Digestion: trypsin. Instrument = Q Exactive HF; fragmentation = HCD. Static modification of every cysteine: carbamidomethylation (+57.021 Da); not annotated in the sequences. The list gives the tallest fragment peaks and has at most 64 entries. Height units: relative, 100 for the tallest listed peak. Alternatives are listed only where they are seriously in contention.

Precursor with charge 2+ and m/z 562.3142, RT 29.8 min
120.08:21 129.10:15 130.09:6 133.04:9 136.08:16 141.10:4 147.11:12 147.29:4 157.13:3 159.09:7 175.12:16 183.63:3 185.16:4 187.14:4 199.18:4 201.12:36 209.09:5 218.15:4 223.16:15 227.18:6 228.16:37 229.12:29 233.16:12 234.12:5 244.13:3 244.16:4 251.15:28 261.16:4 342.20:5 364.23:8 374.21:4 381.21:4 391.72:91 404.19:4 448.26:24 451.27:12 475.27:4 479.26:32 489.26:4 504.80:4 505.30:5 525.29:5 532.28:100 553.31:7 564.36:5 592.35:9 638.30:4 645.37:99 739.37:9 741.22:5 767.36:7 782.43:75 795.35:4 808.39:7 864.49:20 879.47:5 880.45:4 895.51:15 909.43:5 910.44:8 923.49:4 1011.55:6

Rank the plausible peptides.
1) DLLHLGTQAR | 99%

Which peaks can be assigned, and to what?
175.12 is y1; 199.18 is LL-CO internal; 201.12 is a2; 223.16 is LH-CO internal; 227.18 is LL internal; 229.12 is b2; 251.15 is LH internal; 342.20 is b3; 364.23 is LLH internal; 374.21 is y3; 391.72 is y7^2; 448.26 is y8^2; 451.27 is a4; 475.27 is y4; 479.26 is b4; 504.80 is y9^2; 505.30 is y9^2+i; 532.28 is y5; 553.31 is precursor-H2O^2; 592.35 is b5; 645.37 is y6; 782.43 is y7; 895.51 is y8

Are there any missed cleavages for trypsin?
Count: 0.